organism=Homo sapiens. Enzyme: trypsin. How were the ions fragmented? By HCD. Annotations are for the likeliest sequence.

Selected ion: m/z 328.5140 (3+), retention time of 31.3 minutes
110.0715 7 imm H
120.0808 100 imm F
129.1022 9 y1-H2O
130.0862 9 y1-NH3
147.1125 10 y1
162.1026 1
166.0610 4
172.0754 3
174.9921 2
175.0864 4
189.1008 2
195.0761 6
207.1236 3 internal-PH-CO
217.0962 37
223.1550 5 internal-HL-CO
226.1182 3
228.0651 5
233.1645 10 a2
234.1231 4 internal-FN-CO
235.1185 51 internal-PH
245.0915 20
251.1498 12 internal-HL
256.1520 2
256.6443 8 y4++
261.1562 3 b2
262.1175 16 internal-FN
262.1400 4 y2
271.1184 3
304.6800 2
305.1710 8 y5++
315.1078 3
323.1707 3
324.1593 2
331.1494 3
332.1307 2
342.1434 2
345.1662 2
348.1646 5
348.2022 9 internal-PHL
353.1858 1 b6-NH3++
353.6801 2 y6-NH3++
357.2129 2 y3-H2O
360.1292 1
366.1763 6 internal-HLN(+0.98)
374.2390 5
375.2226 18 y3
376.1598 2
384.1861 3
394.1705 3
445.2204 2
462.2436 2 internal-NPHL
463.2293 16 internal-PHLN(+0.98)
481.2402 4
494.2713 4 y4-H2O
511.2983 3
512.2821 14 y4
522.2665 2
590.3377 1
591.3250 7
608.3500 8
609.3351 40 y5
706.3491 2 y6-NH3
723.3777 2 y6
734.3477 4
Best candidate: IFNPHLN(+0.98)K
Match probability: 0.99
Modified residues: deamidation on N7 | Measured neutral mass: 982.520 Da